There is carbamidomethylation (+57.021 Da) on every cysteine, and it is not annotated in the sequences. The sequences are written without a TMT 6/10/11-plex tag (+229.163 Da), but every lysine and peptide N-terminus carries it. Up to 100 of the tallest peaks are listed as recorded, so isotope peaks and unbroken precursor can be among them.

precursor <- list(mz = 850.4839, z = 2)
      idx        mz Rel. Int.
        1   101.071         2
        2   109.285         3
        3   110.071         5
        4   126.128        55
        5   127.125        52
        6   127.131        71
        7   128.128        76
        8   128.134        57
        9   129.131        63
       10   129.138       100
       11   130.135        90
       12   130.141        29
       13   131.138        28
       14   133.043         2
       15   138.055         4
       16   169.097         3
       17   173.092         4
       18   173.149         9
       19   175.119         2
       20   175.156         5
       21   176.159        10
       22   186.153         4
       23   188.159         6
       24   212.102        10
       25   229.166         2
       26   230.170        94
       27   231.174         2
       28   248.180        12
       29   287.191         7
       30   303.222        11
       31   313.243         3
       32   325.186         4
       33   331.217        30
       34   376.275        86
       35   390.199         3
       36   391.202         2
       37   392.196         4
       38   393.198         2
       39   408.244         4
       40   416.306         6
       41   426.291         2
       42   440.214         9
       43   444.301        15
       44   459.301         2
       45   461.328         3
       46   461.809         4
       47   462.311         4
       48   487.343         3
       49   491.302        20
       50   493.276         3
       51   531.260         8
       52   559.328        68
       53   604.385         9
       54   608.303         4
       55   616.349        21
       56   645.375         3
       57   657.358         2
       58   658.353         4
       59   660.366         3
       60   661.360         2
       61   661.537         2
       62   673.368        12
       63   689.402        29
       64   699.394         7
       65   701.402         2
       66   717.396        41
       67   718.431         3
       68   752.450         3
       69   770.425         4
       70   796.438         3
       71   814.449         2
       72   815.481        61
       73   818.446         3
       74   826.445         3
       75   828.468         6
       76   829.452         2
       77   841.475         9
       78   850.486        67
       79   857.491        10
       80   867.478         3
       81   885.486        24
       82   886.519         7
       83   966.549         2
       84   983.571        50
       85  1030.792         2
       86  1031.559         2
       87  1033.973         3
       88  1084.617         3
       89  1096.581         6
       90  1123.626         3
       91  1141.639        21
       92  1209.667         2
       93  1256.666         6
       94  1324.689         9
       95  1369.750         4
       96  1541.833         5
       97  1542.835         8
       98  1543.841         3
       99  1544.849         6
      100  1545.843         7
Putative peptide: TLDGTPAPNIDK, probability 99%
Modified residues: only the fixed ones | Precursor error: -1.5 ppm | Explained intensity: 87% | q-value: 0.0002 | Protein: Aminopeptidase N (Anpep, P97449) | Protein positions: 141-152 | Taxon: Mus musculus | Observed mass: 1698.953 Da | Order not fixed by the main ion series: none
Ion assignments: y_1 at 376.28 | y_2 at 491.30 | y_3 at 604.39 | y_4 at 718.43 | y_5 at 815.48 | y_6 at 886.52 | y_7 at 983.57 | y_8 at 1084.62 | y_9 at 1141.64 | y_10 at 1256.67 | y_11 at 1369.75 | b_1 at 331.22 | b_2 at 444.30 | b_3 at 559.33 | b_4 at 616.35 | b_5 at 717.40 | b_6 at 814.45 | b_7 at 885.49 | b_9 at 1096.58 | b_10 at 1209.67 | b_11 at 1324.69 | y_4-NH3 at 701.40 | y_7-NH3 at 966.55 | y_9-H2O at 1123.63 | b_2-H2O at 426.29 | b_6-H2O at 796.44 | b_7-H2O at 867.48 | a_1 at 303.22 | a_2 at 416.31 | a_5 at 689.40 | a_7 at 857.49 | precursor-H2O^2+ at 841.48 | precursor^2+ at 850.49 | int(PA) at 169.10 | int(PN) at 212.10 | int(PNI) at 325.19 | int(PNID) at 440.21 | int(PAPNI) at 493.28 | int(PAPNID) at 608.30 | tag ion at 230.17 | reporter at 126.13 | reporter at 127.13 | reporter at 127.13 | reporter at 128.13 | reporter at 128.13 | reporter at 129.13 | reporter at 129.14 | reporter at 130.14 | reporter at 130.14 | reporter at 131.14 | tag ion iso1 at 231.17

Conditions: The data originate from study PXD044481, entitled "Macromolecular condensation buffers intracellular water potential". The sample is from Mus musculus. Sample conditions: material: primary lung fibroblasts; tmt channels: control, hypoosmotic, hyperosmotic, low temperature, high temperature (duplicates) mixed in one run. Proteolysis was carried out with trypsin. Which instrument and fragmentation? Q Exactive and HCD.